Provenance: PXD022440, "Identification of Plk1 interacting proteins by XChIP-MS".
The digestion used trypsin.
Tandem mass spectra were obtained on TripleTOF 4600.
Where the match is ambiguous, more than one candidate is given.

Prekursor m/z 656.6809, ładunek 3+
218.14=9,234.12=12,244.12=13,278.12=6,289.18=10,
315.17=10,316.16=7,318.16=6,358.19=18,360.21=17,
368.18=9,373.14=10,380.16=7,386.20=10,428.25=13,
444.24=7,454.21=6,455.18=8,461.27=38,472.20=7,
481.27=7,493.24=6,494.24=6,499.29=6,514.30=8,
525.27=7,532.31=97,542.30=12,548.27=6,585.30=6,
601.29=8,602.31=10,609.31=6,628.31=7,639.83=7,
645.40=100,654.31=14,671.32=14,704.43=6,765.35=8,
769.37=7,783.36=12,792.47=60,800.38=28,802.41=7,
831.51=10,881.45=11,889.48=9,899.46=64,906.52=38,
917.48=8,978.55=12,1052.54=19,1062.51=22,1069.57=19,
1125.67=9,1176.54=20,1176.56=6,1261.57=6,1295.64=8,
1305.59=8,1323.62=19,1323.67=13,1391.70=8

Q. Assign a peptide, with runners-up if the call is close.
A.
- AKDINEEVYNFLATAAAK - firm, 99%

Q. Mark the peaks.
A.
* 289.18 = y3
* 315.17 = b3
* 373.14 = int. NEE
* 428.25 = b4
* 461.27 = y5
* 514.30 = y6-H2O
* 525.27 = b5-NH3
* 532.31 = y6
* 542.30 = b5
* 645.40 = y7
* 654.31 = b6-NH3
* 783.36 = b7-NH3
* 792.47 = y8
* 800.38 = b7
* 881.45 = b8-H2O
* 889.48 = y9-NH3
* 899.46 = b8
* 906.52 = y9
* 1052.54 = y10-NH3
* 1062.51 = b9
* 1069.57 = y10
* 1176.56 = b10
* 1295.64 = a11
* 1305.59 = b11-H2O
* 1323.62 = b11

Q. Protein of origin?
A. Aconitate hydratase, mitochondrial (aco2.S, Q6DKB9), residues 145 to 162.

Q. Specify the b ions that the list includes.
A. b3, b4, b5, b7, b8, b9, b10 and b11.

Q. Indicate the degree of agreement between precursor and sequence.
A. Error in ppm: +10.6 (calculated m/z 656.6739).

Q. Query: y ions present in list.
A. y3, y5, y6, y7, y8, y9 and y10.